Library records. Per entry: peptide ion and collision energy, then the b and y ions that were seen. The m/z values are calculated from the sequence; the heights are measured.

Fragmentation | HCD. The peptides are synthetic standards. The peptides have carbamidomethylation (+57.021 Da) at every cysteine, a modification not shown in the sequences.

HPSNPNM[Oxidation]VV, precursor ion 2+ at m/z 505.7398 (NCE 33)
118.086,90[y1]  217.155,170[y2]  235.119,270[b2]  267.127,30[b5^2]
322.151,20[b3]  324.148,550[b6^2]  397.666,1000[b7^2]  436.194,350[b4]
533.247,30[b5]  575.286,20[y5]  647.290,520[b6]  794.325,480[b7]
893.393,50[b8]

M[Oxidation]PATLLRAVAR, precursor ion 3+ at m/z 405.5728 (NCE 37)
175.119,820[y1]  245.095,60[b2]  246.156,260[y2]  286.685,120[y5^2]
316.133,20[b3]  343.227,680[y6^2]  345.224,270[y3]  399.769,560[y7^2]
416.262,790[y4]  450.293,580[y8^2]  485.811,1000[y9^2]  534.338,880[y10^2]
685.447,20[y6]  798.531,10[y7]

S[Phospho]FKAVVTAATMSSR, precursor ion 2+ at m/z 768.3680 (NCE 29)
175.119,50[y1]  514.206,80[b4]  581.271,90[y5]  611.335,240[y12^2]
613.275,70[b5]  652.308,210[y6]  684.869,90[y13^2]  723.345,280[y7]
824.393,760[y8]  923.461,960[y9]  1022.530,820[y10]  1093.567,1000[y11]

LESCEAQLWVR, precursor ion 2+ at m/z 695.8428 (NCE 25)
175.119,240[y1]  243.134,700[b2]  274.187,290[y2]  330.166,140[b3]
460.267,500[y3]  490.197,50[b4]  531.263,110[y8^2]  573.351,350[y4]
574.779,430[y9^2]  619.239,70[b5]  639.301,60[y10^2]  690.276,70[b6]
701.409,340[y5]  772.446,530[y6]  818.335,90[b7]  901.489,440[y7]
931.419,100[b8]  1061.520,240[y8]  1117.498,50[b9]  1148.552,1000[y9]
1216.567,30[b10]  1277.594,60[y10]

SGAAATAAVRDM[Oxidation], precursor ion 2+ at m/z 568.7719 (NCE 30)
145.061,140[b2]  166.053,20[y1]  216.098,520[b3]  281.080,40[y2]
287.135,360[b4]  358.172,250[b5]  390.189,30[y7^2]  437.181,130[y3]
459.220,90[b6]  530.257,40[b7]  536.250,200[y4]  607.287,470[y5]
678.324,590[y6]  779.372,1000[y7]  850.409,500[y8]  921.446,220[y9]
971.490,20[b11]

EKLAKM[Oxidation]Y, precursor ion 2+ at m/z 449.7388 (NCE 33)
182.081,636[y1]  258.145,114[b2]  329.117,1000[y2]  359.202,136[b6^2]
371.229,364[b3]  385.217,364[y6^2]  442.266,159[b4]  457.212,841[y3]
528.249,886[y4]  570.361,159[b5]  641.333,977[y5]  717.396,136[b6]

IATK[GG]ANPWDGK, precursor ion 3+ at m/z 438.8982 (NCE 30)
147.113,160[y1]  185.128,250[b2]  204.134,420[y2]  286.176,30[b3]
301.650,540[y5^2]  319.161,390[y3]  505.241,290[y4]  515.259,50[y8^2]
528.314,20[b4]  565.783,100[y9^2]  599.351,120[b5]  601.302,30[y10^2]
602.293,1000[y5]  713.394,40[b6]  716.336,130[y6]  787.373,240[y7]
1029.511,40[y8]

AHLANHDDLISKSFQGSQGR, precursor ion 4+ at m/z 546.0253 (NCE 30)
175.119,40[y1]  209.103,720[b2]  322.187,160[b3]  322.667,120[b6^2]
380.180,280[b7^2]  390.193,40[y7^2]  437.694,280[b8^2]  447.231,80[y4]
494.236,160[b9^2]  497.757,80[y9^2]  504.252,440[y5]  507.267,80[b5]
517.263,120[b14^3]  541.273,320[y10^2]  550.778,80[b10^2]  558.945,120[y15^3]
594.294,40[b11^2]  596.959,80[y16^3]  597.815,360[y11^2]  620.638,200[y17^3]
632.311,240[y6]  654.357,240[y12^2]  658.341,1000[b12^2]  711.870,280[y13^2]
769.384,360[y14^2]  779.379,200[y7]  837.913,40[y15^2]  866.411,280[y8]
987.464,40[b9]  1081.538,120[y10]

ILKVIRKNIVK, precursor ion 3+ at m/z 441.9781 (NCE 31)
147.113,180[y1]  227.175,70[b2]  246.181,60[y2]  435.798,30[y7^2]
454.339,10[b4]  483.335,40[b8^2]  485.332,170[y8^2]  539.877,40[b9^2]
549.380,1000[y9^2]  589.411,40[b10^2]  605.922,590[y10^2]  870.588,20[y7]
965.662,20[b8]  969.657,40[y8]

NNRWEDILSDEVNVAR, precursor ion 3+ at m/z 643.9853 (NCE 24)
175.119,160[y1]  229.093,120[b2]  246.156,200[y2]  279.672,140[y5^2]
344.193,50[y6^2]  345.224,130[y3]  385.194,120[b3]  408.175,130[b6^2]
445.222,140[y8^2]  459.267,330[y4]  464.717,260[b7^2]  501.764,220[y9^2]
521.259,200[b8^2]  558.336,680[y5]  564.775,120[b9^2]  615.820,20[y11^2]
622.289,70[b10^2]  680.341,40[y12^2]  686.810,100[b11^2]  687.378,220[y6]
700.316,70[b5]  736.344,20[b12^2]  773.381,120[y13^2]  802.405,390[y7]
815.343,430[b6]  842.900,40[b14^2]  851.431,110[y14^2]  889.437,1000[y8]
908.453,210[y15^2]  928.427,770[b7]  1002.521,210[y9]  1041.511,240[b8]
1128.543,120[b9]  1243.570,20[b10]  1372.613,340[b11]  1471.681,50[b12]